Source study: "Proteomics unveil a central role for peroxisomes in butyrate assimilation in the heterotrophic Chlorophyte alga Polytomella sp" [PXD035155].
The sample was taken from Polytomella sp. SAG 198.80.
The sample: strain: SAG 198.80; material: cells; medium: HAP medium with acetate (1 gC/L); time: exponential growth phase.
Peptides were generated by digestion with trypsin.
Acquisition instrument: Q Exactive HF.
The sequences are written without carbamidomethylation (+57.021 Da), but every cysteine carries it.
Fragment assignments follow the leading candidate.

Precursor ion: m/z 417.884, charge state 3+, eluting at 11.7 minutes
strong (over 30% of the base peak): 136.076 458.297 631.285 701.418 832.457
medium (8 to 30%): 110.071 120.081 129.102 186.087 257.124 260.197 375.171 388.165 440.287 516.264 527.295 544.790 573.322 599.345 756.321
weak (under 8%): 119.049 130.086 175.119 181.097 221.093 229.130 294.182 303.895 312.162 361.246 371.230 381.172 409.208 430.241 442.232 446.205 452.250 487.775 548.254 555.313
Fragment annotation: y2 at 260.197, y3 at 361.246, y4 at 458.297, y5 at 573.322, y6 at 701.418, y7 at 832.457, y8++ at 452.250, y9++ at 487.775, y11++ at 544.790, b2 at 221.093, b9++ at 446.205, y1-H2O at 129.102, y1-NH3 at 130.086, y4-H2O at 440.287, y5-H2O at 555.313, GGA internal at 186.087, GGAA internal at 257.124, MKD internal at 375.171, KDPT internal at 442.232, Imm-Y at 136.076
Leading candidate: YGGAAMKDPTLK 99%
Calculated monoisotopic mass: 1250.6329 Da | Share of listed intensity explained: 66% | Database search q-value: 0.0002 | Protein match: acetylglutamate kinase (A6XGV3) | Observed mass: 1250.630 Da | Residues the ladder does not order: L11-K12